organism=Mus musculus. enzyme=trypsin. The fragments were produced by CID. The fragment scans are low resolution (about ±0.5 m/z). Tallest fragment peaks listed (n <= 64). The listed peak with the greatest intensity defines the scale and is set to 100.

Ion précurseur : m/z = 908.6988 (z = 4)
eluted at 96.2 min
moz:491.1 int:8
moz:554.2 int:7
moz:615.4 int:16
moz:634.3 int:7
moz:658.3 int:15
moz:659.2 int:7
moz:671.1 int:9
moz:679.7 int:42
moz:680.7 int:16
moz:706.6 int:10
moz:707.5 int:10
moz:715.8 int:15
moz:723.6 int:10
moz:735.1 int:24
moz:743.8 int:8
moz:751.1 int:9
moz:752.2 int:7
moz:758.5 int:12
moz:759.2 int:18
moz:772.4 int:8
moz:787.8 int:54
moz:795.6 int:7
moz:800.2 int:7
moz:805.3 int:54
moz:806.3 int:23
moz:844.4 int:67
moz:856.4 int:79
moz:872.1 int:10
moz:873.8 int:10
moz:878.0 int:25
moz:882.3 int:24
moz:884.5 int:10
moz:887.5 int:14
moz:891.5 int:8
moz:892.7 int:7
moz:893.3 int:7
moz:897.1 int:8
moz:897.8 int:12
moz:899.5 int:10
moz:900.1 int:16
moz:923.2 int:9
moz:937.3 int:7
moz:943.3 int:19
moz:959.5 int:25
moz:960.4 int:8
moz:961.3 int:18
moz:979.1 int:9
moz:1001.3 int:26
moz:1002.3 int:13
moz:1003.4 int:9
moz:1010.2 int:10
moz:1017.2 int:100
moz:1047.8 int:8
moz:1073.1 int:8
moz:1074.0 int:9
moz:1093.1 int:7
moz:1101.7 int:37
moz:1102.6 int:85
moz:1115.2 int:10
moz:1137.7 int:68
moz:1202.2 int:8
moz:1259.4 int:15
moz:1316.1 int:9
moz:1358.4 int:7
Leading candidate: [TMT6plex]-LWEFPVNNEAGLDDDGSEFHEHIFLDK[TMT6plex] (high)
Modified residues: a TMT 6/10/11-plex tag on the N-terminus and a TMT 6/10/11-plex tag on K27; Intensity explained: 48%; Bonds covered: 13 of 26; Organism: Mus musculus; Precursor neutral mass: 3630.766 Da; Order not fixed by the main ion series: L1-E3, P5-N7, G11-L12, G16-S17, E18-I23, D26-K27
Fragment matches:
mz,ion
491.1,y2
658.3,b3
659.2,b3 M+1
679.7,b9²⁺
735.1,y17³⁺
751.1,y4
772.4,y10²⁺
805.3,b4
806.3,b4 M+1
844.4,y12²⁺
943.3,y23³⁺
959.5,y14²⁺
961.3,b23³⁺
1010.2,b24³⁺
1017.2,y15²⁺
1047.8,b25³⁺
1093.1,y17-H2O²⁺
1101.7,y17²⁺
1137.7,y18²⁺
1202.2,y19²⁺
1259.4,y20²⁺
1316.1,y21²⁺ or b21²⁺
1358.4,b9